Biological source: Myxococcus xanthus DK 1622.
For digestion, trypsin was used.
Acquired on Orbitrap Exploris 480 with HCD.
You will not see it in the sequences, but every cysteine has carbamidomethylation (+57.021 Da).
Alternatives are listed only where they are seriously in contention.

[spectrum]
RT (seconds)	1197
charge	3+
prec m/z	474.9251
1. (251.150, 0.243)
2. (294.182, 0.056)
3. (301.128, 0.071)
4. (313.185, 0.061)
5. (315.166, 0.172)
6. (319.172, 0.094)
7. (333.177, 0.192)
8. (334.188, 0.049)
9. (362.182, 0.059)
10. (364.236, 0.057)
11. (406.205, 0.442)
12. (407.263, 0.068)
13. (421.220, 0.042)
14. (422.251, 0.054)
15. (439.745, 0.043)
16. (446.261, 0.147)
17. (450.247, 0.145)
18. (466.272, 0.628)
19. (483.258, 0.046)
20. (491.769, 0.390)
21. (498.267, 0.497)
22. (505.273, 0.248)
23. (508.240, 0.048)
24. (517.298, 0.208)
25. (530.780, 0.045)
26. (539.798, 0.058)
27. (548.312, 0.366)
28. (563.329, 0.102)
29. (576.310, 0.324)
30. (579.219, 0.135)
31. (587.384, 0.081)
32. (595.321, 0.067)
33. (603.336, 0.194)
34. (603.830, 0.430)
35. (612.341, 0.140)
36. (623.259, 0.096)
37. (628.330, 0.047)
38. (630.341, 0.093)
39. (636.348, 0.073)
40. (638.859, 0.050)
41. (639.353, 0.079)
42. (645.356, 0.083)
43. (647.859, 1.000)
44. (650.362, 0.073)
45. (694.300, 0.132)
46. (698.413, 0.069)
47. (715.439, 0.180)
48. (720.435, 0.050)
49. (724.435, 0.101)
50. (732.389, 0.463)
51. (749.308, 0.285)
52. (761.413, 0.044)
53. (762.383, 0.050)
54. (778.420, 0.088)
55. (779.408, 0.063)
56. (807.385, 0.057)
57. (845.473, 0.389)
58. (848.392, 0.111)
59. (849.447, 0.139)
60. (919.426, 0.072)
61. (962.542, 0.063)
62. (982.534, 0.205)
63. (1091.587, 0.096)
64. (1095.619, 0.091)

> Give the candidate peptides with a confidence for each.
GAAQLHLSQALEGK
Reliability: 90%

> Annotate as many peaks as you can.
647.859 -> y12++, 732.389 -> y7, 603.830 -> y11-NH3++, 491.769 -> y9++, 845.473 -> y8, 548.312 -> y10++, 251.150 -> int. LH, 517.298 -> y5, 982.534 -> y9, 603.336 -> y11-H2O++, 333.177 -> y3, 315.166 -> y3-H2O, 446.261 -> y4, 450.247 -> int. AQLH, 612.341 -> y11++, 1095.619 -> y10, 778.420 -> b8, 645.356 -> y6, 313.185 -> int. AQL, 539.798 -> y10-NH3++, 364.236 -> int. LHL, 638.859 -> y12-H2O++, 628.330 -> y6-NH3, 483.258 -> y9-NH3++
Probably co-isolated: HYYDIGVAVSGSR (3+, m/z 475.24): 301.128 -> b2, 319.172 -> y3, 406.205 -> y4, 505.273 -> y5, 576.310 -> y6, 579.219 -> b4, 848.392 -> b7, 919.426 -> b8